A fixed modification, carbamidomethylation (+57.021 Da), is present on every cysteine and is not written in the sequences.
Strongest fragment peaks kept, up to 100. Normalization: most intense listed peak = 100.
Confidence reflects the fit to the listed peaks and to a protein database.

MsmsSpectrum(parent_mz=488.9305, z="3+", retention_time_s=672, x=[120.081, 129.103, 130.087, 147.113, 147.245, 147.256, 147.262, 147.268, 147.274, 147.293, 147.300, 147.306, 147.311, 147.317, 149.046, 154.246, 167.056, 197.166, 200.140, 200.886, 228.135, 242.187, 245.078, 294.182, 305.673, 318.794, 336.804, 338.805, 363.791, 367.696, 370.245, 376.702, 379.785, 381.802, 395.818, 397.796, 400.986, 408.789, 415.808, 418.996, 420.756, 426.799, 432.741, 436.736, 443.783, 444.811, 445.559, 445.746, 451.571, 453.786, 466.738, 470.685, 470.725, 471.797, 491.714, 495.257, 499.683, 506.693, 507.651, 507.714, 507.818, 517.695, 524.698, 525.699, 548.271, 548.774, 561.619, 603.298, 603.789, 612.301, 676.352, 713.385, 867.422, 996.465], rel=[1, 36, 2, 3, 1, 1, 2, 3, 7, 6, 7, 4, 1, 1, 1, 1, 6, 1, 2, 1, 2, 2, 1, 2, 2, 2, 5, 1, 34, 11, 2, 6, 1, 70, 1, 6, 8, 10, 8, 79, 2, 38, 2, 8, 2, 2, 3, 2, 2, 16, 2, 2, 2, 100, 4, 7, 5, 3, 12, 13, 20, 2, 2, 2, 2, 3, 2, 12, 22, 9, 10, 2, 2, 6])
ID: LKQVEDEKNSFK
Reliability: 0.99
Mods: none; Molecular formula: C64H105N17O22; Error: +5.2 ppm; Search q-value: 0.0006; Measured neutral mass: 1463.770 Da
Assignments: y1-H2O at 129.103; y10-NH3 2+ at 603.789; y10-H2O 2+ at 603.298; y6-H2O 2+ at 367.696; y11 2+ at 676.352; y10 2+ at 612.301; y4 at 495.257; y8 at 996.465; y6 2+ at 376.702; y1 at 147.113; b6 at 713.385; y7 at 867.422; b2 at 242.187; b3 at 370.245; y1-NH3 at 130.087; y9 2+ at 548.271; y2 at 294.182; Imm-F at 120.081

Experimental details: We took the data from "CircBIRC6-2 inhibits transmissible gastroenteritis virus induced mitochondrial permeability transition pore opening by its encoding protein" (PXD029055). Sampled organism(s): Sus scrofa domesticus. IPEC-J2 cells transfected with Flag-BIRC6-236aa for 48 h, then infected with TGEV at 1 MOI for 12 h. Lysates immunoprecipitated with anti-Flag or IgG on protein A/G agarose, run on SDS-PAGE, trypsin digested, nanoLC-MS/MS on Orbitrap (DDA). Conditions of this sample: strain: IPEC-J2; material: cells; genotype: overexpression of Flag-BIRC6-236aa; treatment: TGEV infection; dose: 1 MOI; time: 12 h after infection; extract: anti-Flag immunoprecipitate. Protease used: trypsin. The instrument was Orbitrap Fusion Lumos, and the fragmentation method was HCD.